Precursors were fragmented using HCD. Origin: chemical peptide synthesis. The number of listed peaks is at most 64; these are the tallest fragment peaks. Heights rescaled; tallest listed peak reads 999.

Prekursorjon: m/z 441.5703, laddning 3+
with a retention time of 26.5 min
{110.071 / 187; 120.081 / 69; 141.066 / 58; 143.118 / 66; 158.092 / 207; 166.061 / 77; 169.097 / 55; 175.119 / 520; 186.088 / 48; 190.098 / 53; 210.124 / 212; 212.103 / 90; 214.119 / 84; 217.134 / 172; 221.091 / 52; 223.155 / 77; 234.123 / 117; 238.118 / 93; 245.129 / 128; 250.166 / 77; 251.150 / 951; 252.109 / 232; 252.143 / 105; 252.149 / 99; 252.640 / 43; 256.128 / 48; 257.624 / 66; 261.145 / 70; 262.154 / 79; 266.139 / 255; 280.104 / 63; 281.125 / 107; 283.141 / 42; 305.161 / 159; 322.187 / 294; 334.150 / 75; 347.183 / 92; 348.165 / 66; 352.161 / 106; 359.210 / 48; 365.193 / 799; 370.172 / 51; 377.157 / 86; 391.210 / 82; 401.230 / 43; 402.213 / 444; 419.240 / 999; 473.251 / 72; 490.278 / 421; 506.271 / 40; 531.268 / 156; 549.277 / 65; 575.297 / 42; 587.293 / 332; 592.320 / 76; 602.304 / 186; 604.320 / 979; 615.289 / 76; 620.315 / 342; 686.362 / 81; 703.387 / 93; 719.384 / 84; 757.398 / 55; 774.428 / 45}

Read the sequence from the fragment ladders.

Precursor (3+) at m/z 441.5703: neutral mass 1321.689 Da.

In the y series, reading runs from the C-terminus and begins at water plus a proton (19.018):
y1 175.119: +156.101 = R
y2 322.187: +147.068 = F
y3 419.240: +97.053 = P
y4 490.278: +71.038 = A
y5 604.320: +114.042 = N
y6 703.387: +99.067 = V
y7 774.428: +71.041 = A
Gap between the last y ion and the whole peptide (MH+): 548.27 = a gap, not read here

Reading from the N-terminal end, the b series starts at a proton (1.007):
b2 251.150: +250.143 = a gap that fits H + L/I (order open)
b3 365.193: +114.043 = N
b5 549.277: +184.084 = a gap that fits P + S (order open)
b6 620.315: +71.038 = A
b7 719.384: +99.069 = V

Reading, N- to C-terminus: <250.143>N<184.084>AVNAPFR (unresolved stretches are given as masses).

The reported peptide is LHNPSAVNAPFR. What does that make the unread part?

250.143 = LH (calculated 250.143)
184.084 = PS (calculated 184.085)
The peptide's calculated mass is 1321.689 Da.

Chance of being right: 99%
Annotated peaks:
y1: 175.119
y2: 322.187
y3: 419.240
y3 2+: 210.124
y4: 490.278
y5: 604.320
y6: 703.387
y7: 774.428
b2: 251.150
b3: 365.193
b5: 549.277
b6: 620.315
b7: 719.384
y1-NH3: 158.092
y2-NH3: 305.161
y3-H2O: 401.230
y3-NH3: 402.213
y4-NH3: 473.251
y5-NH3: 587.293
y6-NH3: 686.362
y7-NH3: 757.398
b3-H2O: 347.183
b3-NH3: 348.165
b5-H2O: 531.268
b5-H2O 2+: 266.139
b6-H2O: 602.304
a2: 223.155
a6: 592.320
AP internal: 169.097
NA internal: 186.088
NP internal: 212.103
VN internal: 214.119
PF-CO internal: 217.134
PSA-H2O internal: 238.118
PF internal: 245.129
HN internal: 252.109
PSA internal: 256.128
NAP internal: 283.141
NPSA internal: 370.172
imm H: 110.071
imm F: 120.081